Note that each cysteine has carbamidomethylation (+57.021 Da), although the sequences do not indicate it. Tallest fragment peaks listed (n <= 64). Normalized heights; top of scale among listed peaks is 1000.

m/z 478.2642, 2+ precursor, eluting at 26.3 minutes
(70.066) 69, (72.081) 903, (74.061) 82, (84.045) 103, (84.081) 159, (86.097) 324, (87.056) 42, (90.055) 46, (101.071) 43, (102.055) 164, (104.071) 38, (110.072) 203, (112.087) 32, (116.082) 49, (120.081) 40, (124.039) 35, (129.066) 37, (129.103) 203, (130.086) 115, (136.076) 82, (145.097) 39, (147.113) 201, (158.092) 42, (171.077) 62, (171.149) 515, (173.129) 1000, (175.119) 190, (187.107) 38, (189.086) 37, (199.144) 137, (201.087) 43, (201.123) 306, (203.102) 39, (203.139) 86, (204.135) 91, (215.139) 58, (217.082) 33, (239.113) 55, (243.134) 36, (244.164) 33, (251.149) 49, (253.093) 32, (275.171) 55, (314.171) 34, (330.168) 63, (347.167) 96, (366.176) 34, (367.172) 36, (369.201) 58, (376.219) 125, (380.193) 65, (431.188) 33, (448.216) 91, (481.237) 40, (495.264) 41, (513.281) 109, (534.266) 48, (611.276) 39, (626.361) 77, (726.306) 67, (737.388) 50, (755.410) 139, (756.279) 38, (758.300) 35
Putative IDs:
#1 SLELHTAGK (99%)
Modified residues: none; Molecular formula: C41H70N12O14; Calculated monoisotopic mass: 954.5134 Da; Mass error: +0.4 ppm; Explained intensity: 57%; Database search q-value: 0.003; Precursor neutral mass: 954.514 Da; Stretches of unproven order: S1-L2
Peaks accounted for:
74.061	imm. T
84.045	imm. E-18
84.081	imm. K-17
86.097	imm. L/I
101.071	int(AG-28)
102.055	imm. E
110.072	imm. H
129.066	int(AG)
129.103	y1-18
130.086	y1-17
147.113	y1
173.129	a2
187.107	y2-17
201.123	b2
204.135	y2
215.139	int(LE-28)
239.113	int(HT)
243.134	int(LE)
251.149	int(LH)
275.171	y3
330.168	b3
367.172	int(HTAG)
369.201	y7-18(2+)
376.219	y4
380.193	int(ELH)
481.237	int(ELHT)
495.264	y5-18
513.281	y5
626.361	y6
737.388	y7-18
755.410	y7

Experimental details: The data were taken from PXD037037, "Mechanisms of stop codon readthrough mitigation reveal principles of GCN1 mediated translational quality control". The study covers Caenorhabditis elegans and Homo sapiens. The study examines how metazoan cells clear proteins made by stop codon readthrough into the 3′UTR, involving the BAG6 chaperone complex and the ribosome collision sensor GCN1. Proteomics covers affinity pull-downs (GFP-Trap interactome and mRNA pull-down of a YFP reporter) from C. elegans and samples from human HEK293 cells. Digested with trypsin. Tandem mass spectra were obtained on Q Exactive HF by means of HCD fragmentation.